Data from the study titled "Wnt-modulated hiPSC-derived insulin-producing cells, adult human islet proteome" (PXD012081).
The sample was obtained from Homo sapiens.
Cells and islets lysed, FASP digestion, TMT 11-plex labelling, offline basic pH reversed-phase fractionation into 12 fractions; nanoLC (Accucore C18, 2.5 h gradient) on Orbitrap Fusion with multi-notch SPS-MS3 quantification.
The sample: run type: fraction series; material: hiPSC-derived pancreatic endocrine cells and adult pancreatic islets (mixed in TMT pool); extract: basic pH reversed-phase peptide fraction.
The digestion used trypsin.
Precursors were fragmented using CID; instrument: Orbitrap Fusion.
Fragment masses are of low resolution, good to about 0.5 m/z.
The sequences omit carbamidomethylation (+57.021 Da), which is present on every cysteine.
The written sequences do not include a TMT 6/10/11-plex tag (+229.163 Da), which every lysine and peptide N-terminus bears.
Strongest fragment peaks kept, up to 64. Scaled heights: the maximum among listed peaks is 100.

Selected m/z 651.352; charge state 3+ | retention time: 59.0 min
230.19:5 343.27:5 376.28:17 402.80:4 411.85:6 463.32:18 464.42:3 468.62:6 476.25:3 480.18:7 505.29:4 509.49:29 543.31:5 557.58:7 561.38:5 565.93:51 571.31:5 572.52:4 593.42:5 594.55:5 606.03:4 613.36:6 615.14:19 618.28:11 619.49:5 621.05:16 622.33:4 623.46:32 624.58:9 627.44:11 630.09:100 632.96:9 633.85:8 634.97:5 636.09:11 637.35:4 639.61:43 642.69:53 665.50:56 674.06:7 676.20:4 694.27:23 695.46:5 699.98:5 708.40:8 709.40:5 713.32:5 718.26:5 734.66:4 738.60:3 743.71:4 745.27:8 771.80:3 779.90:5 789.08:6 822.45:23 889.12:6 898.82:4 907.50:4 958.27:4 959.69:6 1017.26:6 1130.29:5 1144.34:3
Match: LEVM(+15.99)GNQLQACSK - secure
Elemental formula: C76[13C]8H144N20[15N]2O26S2 | Calculated mass: 1951.0273 Da | Intensity explained: 55% | Bond coverage: 9 of 12 | Source protein: Sarcolemmal membrane-associated protein (SLMAP, Q14BN4) | Species: Homo sapiens | Neutral mass: 1951.034 Da
Assignments: 343.27 = b1, 376.28 = y1, 463.32 = y2, 464.42 = y2 iso1, 509.49 = b7++, 543.31 = a3, 565.93 = b8++, 571.31 = b3, 618.28 = y9++, 621.05 = b9-H2O++, 623.46 = y3, 624.58 = y3 iso1, 630.09 = b9++, 665.50 = b10++, 694.27 = y4, 695.46 = y4 iso1, 718.26 = b4, 789.08 = b12++, 822.45 = y5